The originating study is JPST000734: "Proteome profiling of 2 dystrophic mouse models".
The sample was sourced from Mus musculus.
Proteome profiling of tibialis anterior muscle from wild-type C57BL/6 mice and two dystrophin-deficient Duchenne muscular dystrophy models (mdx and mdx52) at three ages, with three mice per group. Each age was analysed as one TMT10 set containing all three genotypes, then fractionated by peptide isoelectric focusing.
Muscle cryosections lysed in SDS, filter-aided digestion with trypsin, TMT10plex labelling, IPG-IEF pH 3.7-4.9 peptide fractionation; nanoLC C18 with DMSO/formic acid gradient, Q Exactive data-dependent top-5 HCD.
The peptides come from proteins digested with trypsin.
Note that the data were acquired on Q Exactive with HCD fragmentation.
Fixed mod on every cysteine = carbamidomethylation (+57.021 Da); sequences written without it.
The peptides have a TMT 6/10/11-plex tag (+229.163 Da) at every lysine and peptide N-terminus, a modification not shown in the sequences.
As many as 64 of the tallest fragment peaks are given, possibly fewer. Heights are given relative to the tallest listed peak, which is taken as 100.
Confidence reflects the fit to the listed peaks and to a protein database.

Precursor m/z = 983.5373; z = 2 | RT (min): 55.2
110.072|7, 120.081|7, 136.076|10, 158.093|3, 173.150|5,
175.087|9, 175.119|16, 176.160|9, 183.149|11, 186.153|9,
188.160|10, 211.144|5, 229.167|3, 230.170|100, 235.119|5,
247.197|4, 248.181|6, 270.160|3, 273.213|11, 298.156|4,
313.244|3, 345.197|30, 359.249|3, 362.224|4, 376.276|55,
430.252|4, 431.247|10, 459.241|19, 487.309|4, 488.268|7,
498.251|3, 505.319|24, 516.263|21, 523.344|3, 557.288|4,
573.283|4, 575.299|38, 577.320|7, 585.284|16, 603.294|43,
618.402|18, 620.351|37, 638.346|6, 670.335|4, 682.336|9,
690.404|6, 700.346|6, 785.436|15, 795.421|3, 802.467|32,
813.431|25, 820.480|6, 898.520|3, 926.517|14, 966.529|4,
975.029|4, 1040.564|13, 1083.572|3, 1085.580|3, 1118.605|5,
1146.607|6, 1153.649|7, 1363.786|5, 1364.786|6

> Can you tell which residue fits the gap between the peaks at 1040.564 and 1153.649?
The residue mass of leucine or isoleucine (L/I) is 113.084, which matches the gap of 113.085.

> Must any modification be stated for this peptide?
Affirmative: oxidation on W10.

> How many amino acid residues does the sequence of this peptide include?
The peptide has 13 residues.

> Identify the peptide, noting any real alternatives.
DNGSPILGYW[Oxidation]LEK (confidence 0.90)

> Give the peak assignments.
- 230.170: whole tag
- 376.276: y1
- 603.294: b4
- 575.299: a4
- 802.467: y4-H2O
- 345.197: b1
- 813.431: b6
- 505.319: y2
- 516.263: b3
- 459.241: b2
- 618.402: y3
- 585.284: b4-H2O
- 785.436: a6
- 926.517: b7
- 1040.564: y6
- 183.149: int PI-CO
- 136.076: imm. Y
- 431.247: a2
- 682.336: b5-H2O
- 488.268: a3
- 1153.649: y7
- 820.480: y4
- 1364.786: y9 isotope
- 700.346: b5
- 1146.607: b9
- 211.144: int PI
- 1118.605: a9
- 1363.786: y9
- 975.029: parent-NH3^2+
- 487.309: y2-H2O
- 898.520: a7
- 498.251: b3-H2O
- 359.249: y1-NH3
- 795.421: b6-H2O

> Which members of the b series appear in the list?
b1, b2, b3, b4, b5, b6, b7 and b9.

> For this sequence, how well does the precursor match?
The calculated m/z is 983.5379, so the error is -0.6 ppm.

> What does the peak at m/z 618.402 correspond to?
m/z: 618.402 | Ion: y3 | Description: the last 3 residues (LEK), charge 1+

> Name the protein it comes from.
Titin (Ttn, A2ASS6), residues 16717 to 16729.